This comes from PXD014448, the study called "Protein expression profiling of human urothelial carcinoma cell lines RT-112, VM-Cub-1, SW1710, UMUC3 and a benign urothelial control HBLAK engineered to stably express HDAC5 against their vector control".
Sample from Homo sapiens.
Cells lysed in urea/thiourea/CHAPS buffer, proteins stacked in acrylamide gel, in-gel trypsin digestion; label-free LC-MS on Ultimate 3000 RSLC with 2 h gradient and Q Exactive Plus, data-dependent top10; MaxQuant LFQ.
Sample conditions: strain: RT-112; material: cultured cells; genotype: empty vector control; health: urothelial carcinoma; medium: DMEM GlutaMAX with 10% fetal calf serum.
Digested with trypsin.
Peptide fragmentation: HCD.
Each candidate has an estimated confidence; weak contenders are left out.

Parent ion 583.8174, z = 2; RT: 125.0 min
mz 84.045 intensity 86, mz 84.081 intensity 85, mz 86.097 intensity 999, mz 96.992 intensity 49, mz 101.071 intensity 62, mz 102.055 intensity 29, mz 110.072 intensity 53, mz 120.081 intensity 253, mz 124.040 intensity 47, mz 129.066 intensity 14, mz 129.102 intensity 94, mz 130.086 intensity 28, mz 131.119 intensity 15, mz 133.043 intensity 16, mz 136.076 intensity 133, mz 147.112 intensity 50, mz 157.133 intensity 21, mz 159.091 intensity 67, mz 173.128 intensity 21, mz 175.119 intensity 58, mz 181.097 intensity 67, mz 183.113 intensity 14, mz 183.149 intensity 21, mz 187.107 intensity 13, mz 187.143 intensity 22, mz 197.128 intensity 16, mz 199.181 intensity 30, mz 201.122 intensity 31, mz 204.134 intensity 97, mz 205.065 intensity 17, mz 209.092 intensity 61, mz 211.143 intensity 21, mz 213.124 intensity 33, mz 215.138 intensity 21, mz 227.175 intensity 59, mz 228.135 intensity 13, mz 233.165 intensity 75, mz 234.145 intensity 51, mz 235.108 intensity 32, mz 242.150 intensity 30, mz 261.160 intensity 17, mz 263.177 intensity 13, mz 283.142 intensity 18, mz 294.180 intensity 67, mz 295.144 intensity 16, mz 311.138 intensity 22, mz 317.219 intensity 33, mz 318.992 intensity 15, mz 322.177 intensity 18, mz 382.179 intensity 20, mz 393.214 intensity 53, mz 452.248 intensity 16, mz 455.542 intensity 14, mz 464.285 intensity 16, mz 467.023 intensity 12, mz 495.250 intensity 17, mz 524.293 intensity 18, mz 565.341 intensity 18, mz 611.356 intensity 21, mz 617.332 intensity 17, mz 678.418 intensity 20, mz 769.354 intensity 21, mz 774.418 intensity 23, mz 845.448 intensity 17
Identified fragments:
- y1 +K, 147.11
- y2 +G, 204.13
- y3 +L, 317.22
- y4 +F, 464.29
- y5 +F, 611.36
- y6 +Y, 774.42
- y7 +A, 845.45
- b2 +(-17.03)-QP, 209.09
- b3 +I, 322.18
- b4 +A, 393.21
- y1-H2O, 129.10
- y1-NH3, 130.09
- y2-NH3, 187.11
- a1, 84.05
- a2, 181.10
- a3, 294.18
- PI-CO internal, 183.15
- PI internal, 211.14
- FL-CO internal, 233.17
- AY internal, 235.11
- FL internal, 261.16
- YF-CO internal, 283.14
- FF internal, 295.14
- YF internal, 311.14
- AYF internal, 382.18
- imm. K-NH3, 84.08
- imm. L/I, 86.10
- imm. Q, 101.07
- imm. F, 120.08
- imm. Y, 136.08
Match: (-17.03)-QPIAYFFLGK, probability 0.99
Formula: C60H83N11O13
Calculated mass: 1165.6172 Da
Explained intensity: 74%
Bonds covered: 8 of 9
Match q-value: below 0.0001
Protein match: Sterile alpha motif domain-containing protein 9 (SAMD9, Q5K651)
Protein positions: 1476-1485
Order not fixed by the main ion series: Q1-P2